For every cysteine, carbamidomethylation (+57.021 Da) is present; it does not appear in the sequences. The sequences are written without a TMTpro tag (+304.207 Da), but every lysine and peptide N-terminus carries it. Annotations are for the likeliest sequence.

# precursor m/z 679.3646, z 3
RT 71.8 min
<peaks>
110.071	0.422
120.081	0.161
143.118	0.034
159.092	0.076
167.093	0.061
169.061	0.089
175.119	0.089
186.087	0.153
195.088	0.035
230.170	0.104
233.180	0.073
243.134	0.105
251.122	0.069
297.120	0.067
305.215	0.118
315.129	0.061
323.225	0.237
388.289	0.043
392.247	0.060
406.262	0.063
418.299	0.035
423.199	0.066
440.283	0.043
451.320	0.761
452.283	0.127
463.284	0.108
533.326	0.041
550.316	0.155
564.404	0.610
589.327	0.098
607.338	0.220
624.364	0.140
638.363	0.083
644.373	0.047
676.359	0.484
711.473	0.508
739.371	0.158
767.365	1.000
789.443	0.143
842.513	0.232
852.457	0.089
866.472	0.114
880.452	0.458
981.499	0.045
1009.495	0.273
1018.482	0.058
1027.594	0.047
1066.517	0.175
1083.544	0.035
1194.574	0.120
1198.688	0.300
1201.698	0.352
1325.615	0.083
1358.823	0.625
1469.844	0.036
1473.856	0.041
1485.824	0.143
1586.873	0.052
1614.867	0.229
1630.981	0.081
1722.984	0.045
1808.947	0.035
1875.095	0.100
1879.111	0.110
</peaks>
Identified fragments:
y1: 451.320
y2: 564.404
y3: 711.473
y4: 842.513
y6: 1027.594
b1: 392.247
b2: 463.284
b3: 550.316
b4: 607.338
b5: 767.365
b6: 880.452
b7: 1009.495
b8: 1066.517
b9: 1194.574
b10: 1325.615
b4-18: 589.327
a5: 739.371
a6: 852.457
a7: 981.499
GQ internal: 186.087
LE internal: 243.134
EGQ-18 internal: 297.120
EGQ internal: 315.129
F immonium: 120.081
cleaved tag: 305.215
Interpretation: SASGCLEGQMFLK (prob. 99%)
Formula: C76[13C]14H148N18[15N]4O26S2; Cleavages seen: 12 of 12; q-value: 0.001; Protein's organism: Rattus norvegicus; Peptide ends: one end was not made by the enzyme

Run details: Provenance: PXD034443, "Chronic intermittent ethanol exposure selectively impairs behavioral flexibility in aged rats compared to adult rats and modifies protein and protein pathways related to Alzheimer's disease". Material from Rattus norvegicus was analysed. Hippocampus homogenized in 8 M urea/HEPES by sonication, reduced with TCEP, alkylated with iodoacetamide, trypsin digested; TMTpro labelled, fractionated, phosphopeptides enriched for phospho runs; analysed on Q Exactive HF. Conditions of this sample: material: hippocampus; time: aged (70 weeks old at start); tmt mix: ethanol gavage and water gavage rats; fraction: 7. The proteins underwent trypsin digestion. Measurements were performed with Q Exactive HF as the instrument.